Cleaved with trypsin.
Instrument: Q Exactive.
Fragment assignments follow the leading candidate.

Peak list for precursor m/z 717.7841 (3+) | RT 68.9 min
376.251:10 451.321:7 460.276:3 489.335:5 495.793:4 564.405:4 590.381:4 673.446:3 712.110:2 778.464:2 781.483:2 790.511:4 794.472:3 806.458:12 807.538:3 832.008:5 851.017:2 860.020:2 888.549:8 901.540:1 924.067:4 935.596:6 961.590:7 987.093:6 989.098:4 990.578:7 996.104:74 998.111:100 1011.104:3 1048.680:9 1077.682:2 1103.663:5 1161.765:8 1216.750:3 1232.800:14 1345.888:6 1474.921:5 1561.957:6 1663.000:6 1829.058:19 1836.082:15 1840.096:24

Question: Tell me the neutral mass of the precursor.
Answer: 2150.330 Da, where the mass equals 3 times (m/z − 1.00728).

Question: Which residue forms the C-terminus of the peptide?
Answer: Lysine [K].

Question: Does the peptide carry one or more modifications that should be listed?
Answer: Yes (a TMTpro tag on the N-terminus and a TMTpro tag on K14).

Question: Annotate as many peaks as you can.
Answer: {"451.321": "y1", "564.405": "y2", "807.538": "y4", "935.596": "y5", "1048.680": "y6", "1161.765": "y7", "1232.800": "y8", "1345.888": "y9", "673.446": "y9++", "1474.921": "y10", "1561.957": "y11", "781.483": "y11++", "1663.000": "y12", "832.008": "y12++", "888.549": "y13++", "376.251": "b1", "489.335": "b2", "590.381": "b3", "806.458": "b5", "990.578": "b7", "1103.663": "b8", "1216.750": "b9", "794.472": "b12++", "851.017": "b13++", "790.511": "y4-NH3", "778.464": "a5", "712.110": "precursor-NH3+++"}

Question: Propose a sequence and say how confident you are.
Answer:
1. [+304.2071]-ALTSEIALLQSRLK[+304.2071] - 99%

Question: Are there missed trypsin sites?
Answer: Uncut after R12; total 1.